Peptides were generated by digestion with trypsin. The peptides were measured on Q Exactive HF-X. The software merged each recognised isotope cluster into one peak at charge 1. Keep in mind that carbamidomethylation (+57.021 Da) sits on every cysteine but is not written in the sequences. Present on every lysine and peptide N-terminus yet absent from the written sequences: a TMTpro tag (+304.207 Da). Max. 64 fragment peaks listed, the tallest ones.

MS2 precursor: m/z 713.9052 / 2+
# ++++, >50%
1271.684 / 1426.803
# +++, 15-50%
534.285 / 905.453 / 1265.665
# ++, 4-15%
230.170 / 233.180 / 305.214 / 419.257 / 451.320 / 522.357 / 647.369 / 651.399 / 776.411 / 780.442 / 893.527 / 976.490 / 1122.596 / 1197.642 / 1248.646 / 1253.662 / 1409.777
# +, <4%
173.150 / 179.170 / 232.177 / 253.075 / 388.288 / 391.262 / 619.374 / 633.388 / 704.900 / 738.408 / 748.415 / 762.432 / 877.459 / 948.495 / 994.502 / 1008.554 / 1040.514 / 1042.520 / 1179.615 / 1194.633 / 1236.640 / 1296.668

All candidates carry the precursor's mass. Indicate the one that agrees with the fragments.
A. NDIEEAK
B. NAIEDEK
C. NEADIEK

A
Series b and y, matched ions: 12 for A, 4 for B and 4 for C.

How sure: 99%
Labelled peaks: 305.214 (tag ion) | 391.262 (a1) | 419.257 (b1) | 451.320 (y1) | 522.357 (y2) | 534.285 (b2) | 619.374 (a3) | 633.388 (y3-H2O) | 647.369 (b3) | 651.399 (y3) | 704.900 (prec-H2O^2) | 748.415 (a4) | 762.432 (y4-H2O) | 776.411 (b4) | 780.442 (y4) | 877.459 (a5) | 893.527 (y5) | 905.453 (b5) | 948.495 (a6) | 976.490 (b6) | 1008.554 (y6) | 1426.803 (prec)